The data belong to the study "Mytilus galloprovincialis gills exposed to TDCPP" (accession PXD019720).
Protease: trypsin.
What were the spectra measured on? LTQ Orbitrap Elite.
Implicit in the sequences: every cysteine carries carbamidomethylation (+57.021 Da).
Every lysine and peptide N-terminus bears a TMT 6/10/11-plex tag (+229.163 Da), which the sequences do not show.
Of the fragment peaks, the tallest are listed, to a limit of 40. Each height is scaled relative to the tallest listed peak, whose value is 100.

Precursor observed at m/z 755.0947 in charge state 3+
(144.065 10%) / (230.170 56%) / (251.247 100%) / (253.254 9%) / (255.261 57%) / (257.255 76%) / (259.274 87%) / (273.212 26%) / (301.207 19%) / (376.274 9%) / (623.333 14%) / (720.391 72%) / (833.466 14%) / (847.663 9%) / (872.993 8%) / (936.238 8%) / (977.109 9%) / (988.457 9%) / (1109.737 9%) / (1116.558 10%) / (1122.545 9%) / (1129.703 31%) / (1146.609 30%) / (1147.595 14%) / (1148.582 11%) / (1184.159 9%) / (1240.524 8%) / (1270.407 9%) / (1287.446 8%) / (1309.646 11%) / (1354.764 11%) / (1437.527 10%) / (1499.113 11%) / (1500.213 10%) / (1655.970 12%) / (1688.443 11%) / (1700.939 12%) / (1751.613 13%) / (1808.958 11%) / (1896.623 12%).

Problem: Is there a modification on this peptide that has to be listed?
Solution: Negative.

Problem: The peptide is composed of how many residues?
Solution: It contains 14 residues.

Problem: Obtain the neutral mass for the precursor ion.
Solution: Using (m/z − 1.00728) × 3, the mass is 2262.262 Da.

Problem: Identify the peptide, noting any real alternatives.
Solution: APAQKYPDTLPSCK, 99%

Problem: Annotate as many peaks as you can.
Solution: {"230.170": "whole tag", "273.212": "a1", "301.207": "b1", "376.274": "y1", "623.333": "y3", "720.391": "y4", "833.466": "y5", "1146.609": "y8", "1309.646": "y9"}

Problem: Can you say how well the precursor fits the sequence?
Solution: We calculate m/z 755.0956, so the error is -1.2 ppm.